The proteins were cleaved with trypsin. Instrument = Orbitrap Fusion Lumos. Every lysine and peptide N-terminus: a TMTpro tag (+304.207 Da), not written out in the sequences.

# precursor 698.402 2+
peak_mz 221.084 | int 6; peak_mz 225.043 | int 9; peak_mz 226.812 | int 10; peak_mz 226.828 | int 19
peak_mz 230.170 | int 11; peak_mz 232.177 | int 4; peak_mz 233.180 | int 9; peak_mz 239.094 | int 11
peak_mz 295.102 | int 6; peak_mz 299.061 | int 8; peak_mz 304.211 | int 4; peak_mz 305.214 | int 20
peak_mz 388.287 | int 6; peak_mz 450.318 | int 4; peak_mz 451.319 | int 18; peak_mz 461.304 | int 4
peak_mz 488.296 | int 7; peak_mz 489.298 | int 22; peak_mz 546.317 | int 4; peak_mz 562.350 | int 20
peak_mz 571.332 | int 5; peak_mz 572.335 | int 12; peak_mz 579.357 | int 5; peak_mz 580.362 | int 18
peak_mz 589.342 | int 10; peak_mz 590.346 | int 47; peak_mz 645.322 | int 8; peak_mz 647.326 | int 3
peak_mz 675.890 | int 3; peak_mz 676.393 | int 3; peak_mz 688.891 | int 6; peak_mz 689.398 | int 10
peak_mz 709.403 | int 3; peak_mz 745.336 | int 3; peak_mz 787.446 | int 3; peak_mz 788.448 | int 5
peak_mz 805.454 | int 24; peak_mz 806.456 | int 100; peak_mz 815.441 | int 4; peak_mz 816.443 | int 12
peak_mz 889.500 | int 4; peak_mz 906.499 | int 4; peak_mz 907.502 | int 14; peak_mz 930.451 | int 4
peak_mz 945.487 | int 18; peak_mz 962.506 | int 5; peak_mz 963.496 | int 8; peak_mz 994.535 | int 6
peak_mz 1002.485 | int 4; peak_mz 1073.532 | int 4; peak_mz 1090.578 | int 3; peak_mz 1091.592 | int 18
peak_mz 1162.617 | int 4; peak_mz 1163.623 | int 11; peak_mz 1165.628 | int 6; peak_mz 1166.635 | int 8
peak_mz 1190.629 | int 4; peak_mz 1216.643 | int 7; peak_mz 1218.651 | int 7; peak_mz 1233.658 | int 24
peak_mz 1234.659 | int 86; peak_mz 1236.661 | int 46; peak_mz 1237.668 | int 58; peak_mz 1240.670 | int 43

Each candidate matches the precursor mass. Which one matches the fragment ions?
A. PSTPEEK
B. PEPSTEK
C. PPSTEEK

The answer is A, PSTPEEK. Matched b and y ion counts: 10 for A, 5 for B and 6 for C.

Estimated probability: 99%
Fragment matches:
  305.214 whole tag
  451.319 y(1)
  461.304 a(2)
  489.298 b(2)
  562.350 a(3)
  572.335 b(3)-H2O
  580.362 y(2)
  590.346 b(3)
  689.398 precursor-H2O^2+
  709.403 y(3)
  788.448 y(4)-H2O
  806.456 y(4)
  816.443 b(5)
  889.500 y(5)-H2O
  907.502 y(5)
  945.487 b(6)
  994.535 y(6)